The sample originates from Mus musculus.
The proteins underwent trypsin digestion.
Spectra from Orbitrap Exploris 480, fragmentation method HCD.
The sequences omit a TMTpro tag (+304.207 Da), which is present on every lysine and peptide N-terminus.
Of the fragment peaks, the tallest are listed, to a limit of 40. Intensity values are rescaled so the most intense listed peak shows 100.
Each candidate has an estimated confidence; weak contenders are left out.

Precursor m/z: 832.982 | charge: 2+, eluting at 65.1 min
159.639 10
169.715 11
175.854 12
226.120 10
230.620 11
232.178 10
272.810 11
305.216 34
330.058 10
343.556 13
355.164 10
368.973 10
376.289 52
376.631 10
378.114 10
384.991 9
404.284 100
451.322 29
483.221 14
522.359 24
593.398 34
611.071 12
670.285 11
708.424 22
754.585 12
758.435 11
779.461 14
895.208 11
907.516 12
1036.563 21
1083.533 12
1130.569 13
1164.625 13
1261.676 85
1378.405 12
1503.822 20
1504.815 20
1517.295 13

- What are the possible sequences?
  {"VPQEQADAAK": 0.99}

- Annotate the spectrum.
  {"451.32": "y1", "522.36": "y2", "593.40": "y3", "708.42": "y4", "779.46": "y5", "907.52": "y6", "1036.56": "y7", "1164.63": "y8", "1261.68": "y9", "404.28": "b1", "758.44": "b4", "376.29": "a1", "226.12": "PQ internal", "355.16": "PQE internal", "483.22": "PQEQ internal", "305.22": "intact tag"}

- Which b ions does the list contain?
  b1 and b4.

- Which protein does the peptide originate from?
  Adhesion G protein-coupled receptor B3 (Adgrb3, Q80ZF8), residues 275 to 284.

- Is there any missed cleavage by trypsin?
  No, none.

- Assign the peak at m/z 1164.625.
  For m/z 1164.625, the assignment is y8: the last 8 residues (QEQADAAK), charge 1+.